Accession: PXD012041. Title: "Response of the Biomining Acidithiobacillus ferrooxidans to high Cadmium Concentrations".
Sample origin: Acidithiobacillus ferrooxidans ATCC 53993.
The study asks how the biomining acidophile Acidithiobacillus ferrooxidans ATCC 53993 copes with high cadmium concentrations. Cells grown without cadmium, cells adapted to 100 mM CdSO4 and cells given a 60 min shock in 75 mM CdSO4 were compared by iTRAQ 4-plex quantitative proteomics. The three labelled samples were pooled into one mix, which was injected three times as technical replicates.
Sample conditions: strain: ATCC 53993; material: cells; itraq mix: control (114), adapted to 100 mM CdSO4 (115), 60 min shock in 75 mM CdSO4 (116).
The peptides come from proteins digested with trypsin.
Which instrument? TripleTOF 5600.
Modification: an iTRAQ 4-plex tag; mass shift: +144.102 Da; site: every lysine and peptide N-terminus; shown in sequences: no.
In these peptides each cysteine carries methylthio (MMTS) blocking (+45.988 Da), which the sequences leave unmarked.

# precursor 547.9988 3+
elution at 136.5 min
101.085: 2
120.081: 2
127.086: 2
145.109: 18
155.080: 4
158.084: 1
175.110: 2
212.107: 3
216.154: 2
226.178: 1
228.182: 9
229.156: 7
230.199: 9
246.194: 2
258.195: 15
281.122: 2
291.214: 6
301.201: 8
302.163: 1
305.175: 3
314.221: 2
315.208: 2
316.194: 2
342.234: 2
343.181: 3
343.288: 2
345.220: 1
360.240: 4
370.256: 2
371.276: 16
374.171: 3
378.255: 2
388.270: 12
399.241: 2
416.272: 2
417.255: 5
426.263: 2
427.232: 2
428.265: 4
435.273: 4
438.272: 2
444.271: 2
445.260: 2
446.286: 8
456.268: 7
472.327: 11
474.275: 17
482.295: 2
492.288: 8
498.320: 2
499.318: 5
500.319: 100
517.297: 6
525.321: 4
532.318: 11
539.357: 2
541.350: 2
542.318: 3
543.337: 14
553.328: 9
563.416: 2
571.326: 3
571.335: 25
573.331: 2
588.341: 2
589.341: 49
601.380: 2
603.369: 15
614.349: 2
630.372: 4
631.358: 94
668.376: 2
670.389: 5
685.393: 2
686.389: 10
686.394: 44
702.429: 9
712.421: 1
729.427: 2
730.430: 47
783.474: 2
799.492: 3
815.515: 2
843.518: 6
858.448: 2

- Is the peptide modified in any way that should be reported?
  Negative.

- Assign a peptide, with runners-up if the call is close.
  {"LLEMVILPGGSKP": 0.99}

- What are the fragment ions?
  388.270 (y2); 532.318 (y4); 589.341 (y5); 686.394 (y6); 799.492 (y7); 258.195 (b1); 371.276 (b2); 500.319 (b3); 631.358 (b4); 730.430 (b5); 843.518 (b6); 370.256 (y2-H2O); 571.335 (y5-H2O); 668.376 (y6-H2O); 712.421 (b5-H2O); 230.199 (a1); 343.288 (a2); 472.327 (a3); 603.369 (a4); 702.429 (a5); 815.515 (a6); 542.318 (precursor-NH3³⁺); 127.086 (int PG-CO); 155.080 (int PG); 374.171 (int LEM); 417.255 (int GSK); 145.109 (intact tag)

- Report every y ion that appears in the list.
  y2, y4, y5, y6 and y7.

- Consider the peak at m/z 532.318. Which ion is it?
  Assignment for m/z 532.318: y4, i.e. the last 4 residues (GSKP), charge 1+.